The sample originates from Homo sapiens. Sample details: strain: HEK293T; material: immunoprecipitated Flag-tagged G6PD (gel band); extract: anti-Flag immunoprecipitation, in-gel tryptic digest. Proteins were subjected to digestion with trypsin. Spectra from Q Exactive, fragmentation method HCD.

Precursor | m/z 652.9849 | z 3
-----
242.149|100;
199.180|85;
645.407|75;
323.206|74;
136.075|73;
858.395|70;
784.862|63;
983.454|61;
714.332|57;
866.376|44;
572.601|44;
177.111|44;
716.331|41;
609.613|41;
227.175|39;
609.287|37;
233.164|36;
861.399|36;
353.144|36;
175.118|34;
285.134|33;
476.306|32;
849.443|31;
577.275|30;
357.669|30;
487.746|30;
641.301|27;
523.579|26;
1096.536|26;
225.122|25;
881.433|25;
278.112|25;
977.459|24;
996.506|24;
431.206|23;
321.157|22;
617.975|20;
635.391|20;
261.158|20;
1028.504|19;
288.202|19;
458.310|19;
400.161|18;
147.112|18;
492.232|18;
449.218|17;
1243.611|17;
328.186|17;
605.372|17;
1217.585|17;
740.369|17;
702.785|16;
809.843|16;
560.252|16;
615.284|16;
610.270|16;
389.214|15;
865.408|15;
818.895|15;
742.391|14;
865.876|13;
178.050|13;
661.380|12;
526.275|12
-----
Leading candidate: LQFHDVAGDIFHQQC(pam)K
Match confidence: fairly confident, 90%
Modified residues: propionamide on C15
Bonds covered: 13 of 15
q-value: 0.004
Source protein: Glucose-6-phosphate 1-dehydrogenase (G6PD, P11413)
Species: Homo sapiens
Observed mass: 1955.933 Da
Assigned peaks:
mz,ion
147.112,y1
225.122,b2-NH3
233.164,int. IF-CO
242.149,b2
261.158,int. IF
285.134,int. FH
321.157,y2
357.669,y5++
389.214,b3
400.161,int. FHD
431.206,y6++
449.218,y3
487.746,y7++
492.232,b9++
523.579,y13+++
526.275,b4
560.252,y4-NH3
572.601,y14+++
577.275,y4
609.287,y10++
615.284,y15+++
641.301,b5
714.332,y5
716.331,y12++
740.369,b6
784.862,y13++
818.895,b14++
858.395,y14++
861.399,y6
983.454,b9
1096.536,b10
1243.611,b11